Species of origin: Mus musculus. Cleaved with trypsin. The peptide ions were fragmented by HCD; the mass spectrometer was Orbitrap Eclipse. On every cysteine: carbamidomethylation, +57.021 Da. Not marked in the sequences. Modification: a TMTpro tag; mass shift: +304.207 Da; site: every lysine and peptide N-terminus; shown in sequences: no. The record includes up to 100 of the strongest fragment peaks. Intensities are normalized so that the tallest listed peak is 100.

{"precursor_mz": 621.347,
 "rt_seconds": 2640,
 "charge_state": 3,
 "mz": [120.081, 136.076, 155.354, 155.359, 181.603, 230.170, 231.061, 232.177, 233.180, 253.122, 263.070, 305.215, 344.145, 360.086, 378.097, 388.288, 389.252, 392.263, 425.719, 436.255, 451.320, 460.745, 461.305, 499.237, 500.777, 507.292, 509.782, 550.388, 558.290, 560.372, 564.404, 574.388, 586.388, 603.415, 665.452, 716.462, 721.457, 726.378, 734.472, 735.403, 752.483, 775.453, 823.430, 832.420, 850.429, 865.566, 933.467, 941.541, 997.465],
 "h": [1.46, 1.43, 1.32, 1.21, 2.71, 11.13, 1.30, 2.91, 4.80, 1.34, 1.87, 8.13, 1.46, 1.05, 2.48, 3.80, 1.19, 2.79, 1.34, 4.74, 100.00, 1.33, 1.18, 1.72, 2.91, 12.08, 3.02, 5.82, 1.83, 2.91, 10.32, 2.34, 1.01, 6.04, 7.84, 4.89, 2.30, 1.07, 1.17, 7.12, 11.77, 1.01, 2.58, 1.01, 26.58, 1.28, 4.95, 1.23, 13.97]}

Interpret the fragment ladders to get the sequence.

From precursor m/z 621.347 and charge 3+, the neutral mass comes to 1861.019 Da.

For the y series, read from the C-terminus and start from water plus a proton (19.018):
y1 451.320: +432.302 = K(+304.21)
y2 564.404: +113.084 = L/I
y3 665.452: +101.048 = T
y4 752.483: +87.031 = S
y5 865.566: +113.083 = L/I
Gap between the last y ion and the whole peptide (MH+): 996.46 = a stretch of undetermined residues

b ladder, read from the N-terminal end, beginning with a proton (1.007):
b1 436.255: +435.248 = M with the terminal +304.21
b2 507.292: +71.037 = A
b4 735.403: +228.111 = a gap (could be D + L/I, or E + V, or M + P, in either order)
b5 850.429: +115.026 = D
b6 997.465: +147.036 = M(+15.99)

Partial sequence: MA<228.111>DM(ox)LSTLK. Mass does not tell L from I, so L stands for either.

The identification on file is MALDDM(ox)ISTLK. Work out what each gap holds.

228.111: LD, 228.111 by calculation
Calculated mass 1861.019 Da; observed 1861.019 Da.

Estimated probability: 0.99
Explained peaks: internal DD 231.061, internal DM(ox) 263.070, tag ion 305.215, internal LDD 344.145, internal DDM(ox) 378.097, b1 436.255, y1 451.320, b2 507.292, y2 564.404, y3 665.452, y4-H2O 734.472, b4 735.403, y4 752.483, b5-H2O 832.420, b5 850.429, y5 865.566, b6-CH4SO 933.467, b6 997.465